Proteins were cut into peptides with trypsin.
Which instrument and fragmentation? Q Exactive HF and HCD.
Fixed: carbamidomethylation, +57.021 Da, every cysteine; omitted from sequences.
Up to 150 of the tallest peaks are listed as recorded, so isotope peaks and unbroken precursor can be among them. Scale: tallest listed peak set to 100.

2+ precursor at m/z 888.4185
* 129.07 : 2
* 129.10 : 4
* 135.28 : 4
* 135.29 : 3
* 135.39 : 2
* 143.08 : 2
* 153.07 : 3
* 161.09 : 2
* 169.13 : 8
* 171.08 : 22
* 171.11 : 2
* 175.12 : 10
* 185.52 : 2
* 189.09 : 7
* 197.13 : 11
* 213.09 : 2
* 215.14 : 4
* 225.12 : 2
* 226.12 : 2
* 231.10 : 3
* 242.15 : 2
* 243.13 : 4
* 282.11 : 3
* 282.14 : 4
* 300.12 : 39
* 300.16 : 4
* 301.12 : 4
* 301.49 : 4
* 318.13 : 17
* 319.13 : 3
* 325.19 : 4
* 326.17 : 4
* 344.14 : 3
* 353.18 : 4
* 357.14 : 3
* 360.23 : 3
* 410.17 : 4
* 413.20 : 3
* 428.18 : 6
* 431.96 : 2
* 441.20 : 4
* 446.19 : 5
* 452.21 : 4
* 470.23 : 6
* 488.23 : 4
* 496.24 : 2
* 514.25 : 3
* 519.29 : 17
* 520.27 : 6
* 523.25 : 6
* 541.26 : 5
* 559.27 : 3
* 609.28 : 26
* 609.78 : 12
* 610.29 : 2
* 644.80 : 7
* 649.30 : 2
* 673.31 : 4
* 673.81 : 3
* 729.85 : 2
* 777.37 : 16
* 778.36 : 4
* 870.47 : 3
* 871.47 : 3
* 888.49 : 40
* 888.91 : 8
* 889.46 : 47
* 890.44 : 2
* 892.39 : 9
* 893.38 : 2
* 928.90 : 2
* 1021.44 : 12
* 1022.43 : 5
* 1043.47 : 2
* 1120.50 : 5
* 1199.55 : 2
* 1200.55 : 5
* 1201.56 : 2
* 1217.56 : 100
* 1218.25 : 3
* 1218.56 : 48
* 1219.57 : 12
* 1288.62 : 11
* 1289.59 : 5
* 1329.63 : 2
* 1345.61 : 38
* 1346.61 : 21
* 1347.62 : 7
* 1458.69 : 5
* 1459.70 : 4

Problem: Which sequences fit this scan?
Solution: {"STEIGAPVEDQECGKR": "very high"}

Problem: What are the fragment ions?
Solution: 129.07 [internal GA], 161.09 [a2], 169.13 [internal PV-CO], 171.08 [b2-H2O], 171.11 [internal IG], 175.12 [y1], 189.09 [b2], 197.13 [internal PV], 213.09 [internal TE-H2O], 215.14 [internal EI-CO], 225.12 [internal EI-H2O], 226.12 [internal GAP], 231.10 [internal TE], 242.15 [internal IGA], 243.13 [internal EI], 282.14 [internal EIG-H2O], 300.12 [b3-H2O], 300.16 [internal EIG], 301.12 [b3-H2O iso1], 318.13 [b3], 319.13 [b3 iso1], 325.19 [internal GAPV], 326.17 [internal PVE], 344.14 [internal VED], 360.23 [y3], 413.20 [b4-H2O], 441.20 [internal PVED], 470.23 [b5-H2O], 488.23 [b5], 520.27 [y4], 541.26 [b6-H2O], 559.27 [b6], 609.28 [y10²⁺], 609.78 [y10²⁺ iso1], 610.29 [y10²⁺ iso2], 644.80 [y11²⁺], 649.30 [y5], 673.31 [y12²⁺], 673.81 [y12²⁺ iso1], 729.85 [y13²⁺], 777.37 [y6], 892.39 [y7], 1021.44 [y8], 1022.43 [y8 iso1], 1120.50 [y9], 1199.55 [y10-H2O], 1217.56 [y10], 1218.56 [y10 iso1], 1219.57 [y10 iso2], 1345.61 [y12], 1346.61 [y12 iso1], 1347.62 [y12 iso2], 1458.69 [y13], 1459.70 [y13 iso1]

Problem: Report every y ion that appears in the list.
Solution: y1, y3, y4, y5, y6, y7, y8, y9, y10, y11, y12 and y13.